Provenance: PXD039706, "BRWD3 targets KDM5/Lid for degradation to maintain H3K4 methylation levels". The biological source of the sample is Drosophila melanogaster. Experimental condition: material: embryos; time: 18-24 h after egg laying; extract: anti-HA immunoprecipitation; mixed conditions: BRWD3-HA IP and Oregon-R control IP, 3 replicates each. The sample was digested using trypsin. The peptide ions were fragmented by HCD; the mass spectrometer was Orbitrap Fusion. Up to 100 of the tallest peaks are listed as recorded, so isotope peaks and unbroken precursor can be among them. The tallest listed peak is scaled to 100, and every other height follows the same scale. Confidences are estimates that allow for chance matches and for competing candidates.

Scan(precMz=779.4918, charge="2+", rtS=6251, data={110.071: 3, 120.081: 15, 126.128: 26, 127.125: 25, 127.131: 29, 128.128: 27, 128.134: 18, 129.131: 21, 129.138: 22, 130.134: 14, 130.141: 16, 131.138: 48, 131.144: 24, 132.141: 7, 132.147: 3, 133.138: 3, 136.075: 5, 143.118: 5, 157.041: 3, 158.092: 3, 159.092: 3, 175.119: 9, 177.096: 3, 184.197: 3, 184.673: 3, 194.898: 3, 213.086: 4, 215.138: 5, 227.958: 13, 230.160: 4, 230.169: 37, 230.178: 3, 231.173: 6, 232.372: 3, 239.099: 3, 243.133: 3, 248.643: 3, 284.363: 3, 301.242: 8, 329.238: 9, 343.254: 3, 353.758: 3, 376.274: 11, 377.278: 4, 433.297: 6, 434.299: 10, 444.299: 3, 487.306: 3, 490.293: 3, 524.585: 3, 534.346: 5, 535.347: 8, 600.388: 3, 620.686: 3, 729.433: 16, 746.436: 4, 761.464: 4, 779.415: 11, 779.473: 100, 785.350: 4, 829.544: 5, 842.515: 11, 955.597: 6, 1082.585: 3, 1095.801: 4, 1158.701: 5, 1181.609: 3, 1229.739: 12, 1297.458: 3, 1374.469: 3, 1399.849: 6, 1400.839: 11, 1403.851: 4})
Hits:
  [+229.1629]-VASIEILLTTIR (almost certain)
Formula: C68[13C]4H129N16[15N]O20
Intensity explained: 58%
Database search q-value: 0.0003
Protein: Insulin receptor substrate 1 (chico, Q9XTN2)
Residues: 171-182
Protein's organism: Drosophila melanogaster
Observed mass: 1556.969 Da
Fragment matches: 175.119 y1 +R | 490.293 y4 +TTI | 829.544 y7 +ILL | 1158.701 y10 +SIE | 1229.739 y11 +A | 329.238 b1 +[+229.1629]-V | 487.306 b3 +AS | 600.388 b4 +I | 729.433 b5 +E | 842.515 b6 +I | 955.597 b7 +L | 158.092 y1-NH3 | 301.242 a1 | 230.169 intact tag | 126.128 tag reporter | 127.125 tag reporter | 127.131 tag reporter | 128.128 tag reporter | 128.134 tag reporter | 129.131 tag reporter | 129.138 tag reporter | 130.134 tag reporter | 130.141 tag reporter | 131.138 tag reporter | 131.144 tag reporter | 132.141 tag reporter iso1 | 132.147 tag reporter iso1 | 231.173 intact tag iso1